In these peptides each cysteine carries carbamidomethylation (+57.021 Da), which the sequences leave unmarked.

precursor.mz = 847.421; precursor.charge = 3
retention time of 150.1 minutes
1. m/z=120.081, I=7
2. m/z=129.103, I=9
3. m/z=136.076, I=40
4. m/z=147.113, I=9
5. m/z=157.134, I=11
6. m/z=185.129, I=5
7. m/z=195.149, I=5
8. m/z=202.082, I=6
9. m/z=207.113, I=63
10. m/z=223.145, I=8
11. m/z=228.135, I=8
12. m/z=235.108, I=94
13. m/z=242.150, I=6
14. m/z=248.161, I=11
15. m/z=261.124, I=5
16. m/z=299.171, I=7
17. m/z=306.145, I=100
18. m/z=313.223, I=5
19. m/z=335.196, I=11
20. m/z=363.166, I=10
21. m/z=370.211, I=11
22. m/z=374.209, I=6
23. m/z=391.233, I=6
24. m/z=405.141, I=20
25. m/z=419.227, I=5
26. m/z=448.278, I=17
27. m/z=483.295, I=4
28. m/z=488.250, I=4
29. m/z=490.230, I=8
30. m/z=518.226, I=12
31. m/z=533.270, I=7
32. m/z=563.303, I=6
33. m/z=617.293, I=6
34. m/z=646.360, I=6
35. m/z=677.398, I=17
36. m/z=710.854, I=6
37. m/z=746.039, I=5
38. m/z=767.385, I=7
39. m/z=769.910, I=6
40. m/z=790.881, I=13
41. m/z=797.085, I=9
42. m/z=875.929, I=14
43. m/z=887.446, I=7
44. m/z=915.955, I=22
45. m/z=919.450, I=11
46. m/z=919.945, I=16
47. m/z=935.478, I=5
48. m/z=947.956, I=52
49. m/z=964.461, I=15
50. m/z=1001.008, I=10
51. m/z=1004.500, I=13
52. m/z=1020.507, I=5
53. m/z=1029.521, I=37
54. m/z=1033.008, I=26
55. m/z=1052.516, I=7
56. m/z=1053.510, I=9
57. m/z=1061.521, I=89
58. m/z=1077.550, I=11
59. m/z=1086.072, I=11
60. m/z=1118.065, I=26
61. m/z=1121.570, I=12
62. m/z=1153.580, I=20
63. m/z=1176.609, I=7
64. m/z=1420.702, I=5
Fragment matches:
- b3, 306.145
- b2, 235.108
- y20^2+, 1061.521
- a2, 207.113
- y17^2+, 947.956
- immonium Y, 136.076
- y20-CH4SO^2+, 1029.521
- y19^2+, 1033.008
- y21^2+, 1118.065
- b18^2+, 915.955
- y22^2+, 1153.580
- y4, 448.278
- y16^2+ isotope, 919.945
- y15^2+, 875.929
- y13^2+, 790.881
- y18^2+, 1004.500
- y16^2+, 919.450
- y3, 335.196
- y2, 248.161
- int(AL-CO), 157.134
- y19-CH4SO^2+, 1001.008
- y1, 147.113
- y9, 1053.510
- y1-H2O, 129.103
- int(LGG), 228.135
- y20-H2O^2+, 1052.516
- int(ALGG), 299.171
- y16-CH4SO^2+, 887.446
- b6, 533.270
- b7, 646.360
- a4, 391.233
- y12^2+, 710.854
- int(ALG), 242.150
- int(GSG), 202.082
- y5, 563.303
- b4, 419.227
- int(AL), 185.129
- y12, 1420.702
Top candidate: AYALGGLGSGICPNRETLM[+15.9949]DLSTK - 99%
Molecular formula: C107H178N30O37S2 | Theoretical neutral mass: 2539.2411 Da | Matched intensity: 79% | Taxon: Homo sapiens | Residues whose order the peaks leave open: A1-Y2, G10-I11, P13-R15, E16-L18

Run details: The sample derives from Homo sapiens. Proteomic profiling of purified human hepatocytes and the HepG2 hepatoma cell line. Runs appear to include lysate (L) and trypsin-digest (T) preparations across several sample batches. Experimental condition: method: Q Exactive, LC-MS/MS. Which fragmentation method? HCD.